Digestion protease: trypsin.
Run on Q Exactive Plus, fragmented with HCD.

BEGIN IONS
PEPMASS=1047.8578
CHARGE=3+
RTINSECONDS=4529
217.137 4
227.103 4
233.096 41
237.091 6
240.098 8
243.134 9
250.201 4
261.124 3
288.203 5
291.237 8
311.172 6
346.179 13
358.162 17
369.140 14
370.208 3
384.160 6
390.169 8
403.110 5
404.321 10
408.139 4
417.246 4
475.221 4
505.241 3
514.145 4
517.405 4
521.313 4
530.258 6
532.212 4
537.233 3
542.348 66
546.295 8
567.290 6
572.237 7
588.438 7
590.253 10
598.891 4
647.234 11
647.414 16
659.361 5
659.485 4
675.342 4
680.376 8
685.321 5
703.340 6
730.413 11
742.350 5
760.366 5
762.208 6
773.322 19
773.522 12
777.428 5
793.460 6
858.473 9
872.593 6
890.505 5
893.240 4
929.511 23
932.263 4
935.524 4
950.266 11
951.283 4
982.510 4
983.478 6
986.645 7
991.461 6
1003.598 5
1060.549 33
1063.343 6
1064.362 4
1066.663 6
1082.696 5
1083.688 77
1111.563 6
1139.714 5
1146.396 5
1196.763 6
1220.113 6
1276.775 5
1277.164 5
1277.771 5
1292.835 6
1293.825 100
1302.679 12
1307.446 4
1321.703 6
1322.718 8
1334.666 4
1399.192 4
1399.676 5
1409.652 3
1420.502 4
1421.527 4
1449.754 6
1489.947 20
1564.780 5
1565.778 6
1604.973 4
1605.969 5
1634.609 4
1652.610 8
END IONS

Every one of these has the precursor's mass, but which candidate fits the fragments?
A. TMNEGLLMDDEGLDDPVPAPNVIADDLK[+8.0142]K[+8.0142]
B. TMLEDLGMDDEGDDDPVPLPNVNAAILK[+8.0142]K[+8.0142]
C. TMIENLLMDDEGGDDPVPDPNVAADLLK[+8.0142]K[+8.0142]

B

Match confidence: high
Explained peaks: 233.096 b2; 243.134 LE internal; 250.201 LK[+8.0142] internal; 291.237 y2; 311.172 PNV internal; 346.179 b3; 358.162 LED internal; 370.208 NAAI internal; 403.110 GDDD internal; 404.321 y3; 475.221 b4; 517.405 y4; 521.313 PLPNV internal; 542.348 y10++; 567.290 PNVNAA internal; 572.237 b5-H2O; 588.438 y5; 590.253 b5; 598.891 y11++; 647.414 y12++; 659.485 y6; 675.342 a6; 685.321 b6-H2O; 703.340 b6; 742.350 b7-H2O; 760.366 b7; 773.522 y7; 872.593 y8; 986.645 y9; 1066.663 y10-NH3; 1083.688 y10; 1196.763 y11; 1220.113 y23++; 1293.825 y12; 1489.947 y14; 1604.973 y15; 1605.969 y15 isotope; 1634.609 b15-H2O; 1652.610 b15